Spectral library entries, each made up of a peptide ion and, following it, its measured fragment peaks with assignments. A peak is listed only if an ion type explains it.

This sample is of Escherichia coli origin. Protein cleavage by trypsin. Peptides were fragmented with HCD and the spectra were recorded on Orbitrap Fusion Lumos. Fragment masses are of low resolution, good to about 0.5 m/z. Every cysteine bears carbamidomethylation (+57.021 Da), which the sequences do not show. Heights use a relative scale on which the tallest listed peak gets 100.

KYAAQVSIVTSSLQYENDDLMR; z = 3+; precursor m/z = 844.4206
136.11,100 "imm. Y"
175.17,81 "y1"
345.34,26 "b3-18"
374.97,26 "b7^2"
419.22,66 "y3"
517.29,26 "y4-17"
531.48,30 "b10^2"
534.30,40 "y4"
661.47,25 "b6"
748.42,34 "b7"
763.50,49 "y6"
786.42,60 "y13^2"
861.58,55 "b8"
862.53,30 "b8 iso1"
892.42,48 "y7"
893.47,24 "y7 iso1"
960.61,41 "b9"
961.62,30 "b9 iso1"
1055.52,88 "y8"
1056.64,56 "y8 iso1"
1183.56,43 "y9"
Estimated confidence: near certain, 98%